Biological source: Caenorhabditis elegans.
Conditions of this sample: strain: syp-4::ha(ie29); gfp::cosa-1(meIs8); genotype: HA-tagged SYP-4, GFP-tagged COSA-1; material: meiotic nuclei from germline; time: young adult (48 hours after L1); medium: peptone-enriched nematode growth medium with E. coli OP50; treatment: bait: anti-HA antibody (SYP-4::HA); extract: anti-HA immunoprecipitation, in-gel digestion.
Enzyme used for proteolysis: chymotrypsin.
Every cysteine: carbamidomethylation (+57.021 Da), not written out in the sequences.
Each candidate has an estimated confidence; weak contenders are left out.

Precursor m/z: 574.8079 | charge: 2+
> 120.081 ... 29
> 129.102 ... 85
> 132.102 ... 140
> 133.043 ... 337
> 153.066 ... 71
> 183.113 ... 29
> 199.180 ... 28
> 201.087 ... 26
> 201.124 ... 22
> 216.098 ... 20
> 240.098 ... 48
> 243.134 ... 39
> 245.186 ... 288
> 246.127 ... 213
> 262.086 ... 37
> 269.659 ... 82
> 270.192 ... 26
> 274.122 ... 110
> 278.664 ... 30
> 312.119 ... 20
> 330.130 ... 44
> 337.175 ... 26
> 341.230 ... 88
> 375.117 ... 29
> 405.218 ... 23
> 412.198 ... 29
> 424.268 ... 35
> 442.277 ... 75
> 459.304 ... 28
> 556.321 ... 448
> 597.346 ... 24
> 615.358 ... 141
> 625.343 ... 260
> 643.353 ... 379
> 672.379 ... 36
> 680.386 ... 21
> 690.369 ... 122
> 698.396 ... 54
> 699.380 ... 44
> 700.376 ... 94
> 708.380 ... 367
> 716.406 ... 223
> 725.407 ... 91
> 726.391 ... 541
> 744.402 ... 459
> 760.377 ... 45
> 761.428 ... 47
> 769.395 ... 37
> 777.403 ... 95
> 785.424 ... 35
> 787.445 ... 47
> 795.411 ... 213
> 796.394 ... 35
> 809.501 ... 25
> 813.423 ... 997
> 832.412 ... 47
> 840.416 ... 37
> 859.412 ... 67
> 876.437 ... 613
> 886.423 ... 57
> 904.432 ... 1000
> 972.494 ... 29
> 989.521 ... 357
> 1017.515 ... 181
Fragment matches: 132.102 = y1, 133.043 = immonium C(cam), 216.098 = internal TN, 245.186 = y2, 246.127 = internal CL-CO, 262.086 = internal TC, 269.659 = b5-H2O++, 270.192 = b2, 274.122 = internal CL, 278.664 = b5++, 341.230 = b3, 405.218 = y3, 424.268 = b4-H2O, 442.277 = b4, 556.321 = b5, 615.358 = a6, 625.343 = b6-H2O, 643.353 = b6, 716.406 = a7, 726.391 = b7-H2O, 744.402 = b7, 876.437 = a8, 886.423 = b8-H2O, 904.432 = b8, 989.521 = a9, 1017.515 = b9
Leading candidate: RLATNSTCLL
Probability correct: 0.99
Molecular formula: C47H85N15O16S
Monoisotopic mass: 1147.6019 Da
Mass error: -0.6 ppm
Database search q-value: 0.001
Protein's organism: Caenorhabditis elegans
Precursor neutral mass: 1147.601 Da